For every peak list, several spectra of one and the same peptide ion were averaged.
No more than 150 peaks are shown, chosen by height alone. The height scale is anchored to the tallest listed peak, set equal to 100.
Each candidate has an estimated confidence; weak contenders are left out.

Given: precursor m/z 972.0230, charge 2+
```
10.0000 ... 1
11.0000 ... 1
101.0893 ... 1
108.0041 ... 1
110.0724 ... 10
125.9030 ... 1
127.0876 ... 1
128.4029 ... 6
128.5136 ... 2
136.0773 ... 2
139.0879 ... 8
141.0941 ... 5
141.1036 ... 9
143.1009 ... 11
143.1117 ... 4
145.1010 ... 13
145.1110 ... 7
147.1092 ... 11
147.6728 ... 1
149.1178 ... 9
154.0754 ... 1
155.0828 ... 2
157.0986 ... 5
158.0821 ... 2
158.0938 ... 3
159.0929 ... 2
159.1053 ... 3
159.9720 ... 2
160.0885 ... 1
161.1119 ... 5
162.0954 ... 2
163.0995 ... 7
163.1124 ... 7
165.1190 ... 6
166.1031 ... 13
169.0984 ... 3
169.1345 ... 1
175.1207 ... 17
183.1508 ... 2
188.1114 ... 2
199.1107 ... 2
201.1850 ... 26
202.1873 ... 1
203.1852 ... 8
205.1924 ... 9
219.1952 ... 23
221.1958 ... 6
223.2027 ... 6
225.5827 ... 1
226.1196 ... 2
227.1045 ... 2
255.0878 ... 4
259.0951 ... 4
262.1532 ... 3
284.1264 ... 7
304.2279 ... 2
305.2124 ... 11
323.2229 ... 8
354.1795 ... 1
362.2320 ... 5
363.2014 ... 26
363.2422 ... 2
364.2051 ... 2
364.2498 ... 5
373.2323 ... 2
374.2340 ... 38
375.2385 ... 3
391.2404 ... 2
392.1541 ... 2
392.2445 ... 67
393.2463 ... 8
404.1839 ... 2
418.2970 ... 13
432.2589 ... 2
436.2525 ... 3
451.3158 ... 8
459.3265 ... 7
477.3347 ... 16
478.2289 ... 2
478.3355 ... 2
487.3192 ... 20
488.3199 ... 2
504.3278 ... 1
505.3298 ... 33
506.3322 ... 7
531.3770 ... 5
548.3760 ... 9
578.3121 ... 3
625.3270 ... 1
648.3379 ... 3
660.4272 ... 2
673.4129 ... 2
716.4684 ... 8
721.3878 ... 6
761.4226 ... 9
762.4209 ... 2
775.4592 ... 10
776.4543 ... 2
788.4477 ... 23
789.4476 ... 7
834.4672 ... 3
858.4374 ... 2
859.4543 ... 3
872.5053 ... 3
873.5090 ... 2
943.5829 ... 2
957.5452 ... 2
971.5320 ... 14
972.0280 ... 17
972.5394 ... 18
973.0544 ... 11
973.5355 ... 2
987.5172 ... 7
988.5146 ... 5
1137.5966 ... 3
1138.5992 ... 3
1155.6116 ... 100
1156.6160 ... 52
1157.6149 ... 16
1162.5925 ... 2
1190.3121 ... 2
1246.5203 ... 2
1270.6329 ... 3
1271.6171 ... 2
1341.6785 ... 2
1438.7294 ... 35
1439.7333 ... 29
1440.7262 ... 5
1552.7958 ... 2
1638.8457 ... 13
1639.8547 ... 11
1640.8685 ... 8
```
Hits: {"(itraq8)-SIPADPAPELGLDTSR": "almost certain"}
Modifications: an iTRAQ 8-plex tag on the N-terminus
Source protein: Glycerol-3-phosphate acyltransferase (plsB, P0A7A7)
Assigned peaks: 175.1207 is y1; 262.1532 is y2; 363.2014 is y3; 478.2289 is y4; 648.3379 is y6; 761.4226 is y7; 987.5172 is y9; 1155.6116 is y11; 578.3121 is y11^2+; 1270.6329 is y12; 1341.6785 is y13; 1438.7294 is y14; 392.2445 is b1; 505.3298 is b2; 788.4477 is b5; 158.0938 is y1-NH3; 1137.5966 is y11-H2O; 1138.5992 is y11-NH3; 487.3192 is b2-H2O; 364.2498 is a1; 477.3347 is a2; 972.0280 is parent^2+; 141.1036 is int(PA-CO); 169.0984 is int(PA); 199.1107 is int(PE-CO); 227.1045 is int(PE); 284.1264 is int(PAD); 625.3270 is int(PELGLD); 305.2124 is tag ion; 364.2051 is y3 13C; 393.2463 is b1 13C; 478.3355 is a2 13C; 488.3199 is b2-H2O 13C; 506.3322 is b2 13C; 762.4209 is y7 13C; 789.4476 is b5 13C; 972.5394 is parent^2+ 13C; 973.0544 is parent^2+ 13C2; 988.5146 is y9 13C; 1156.6160 is y11 13C; 1157.6149 is y11 13C2; 1271.6171 is y12 13C; 1439.7333 is y14 13C; 1440.7262 is y14 13C2

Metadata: The biological material was derived from Escherichia coli. Fragmentation = HCD.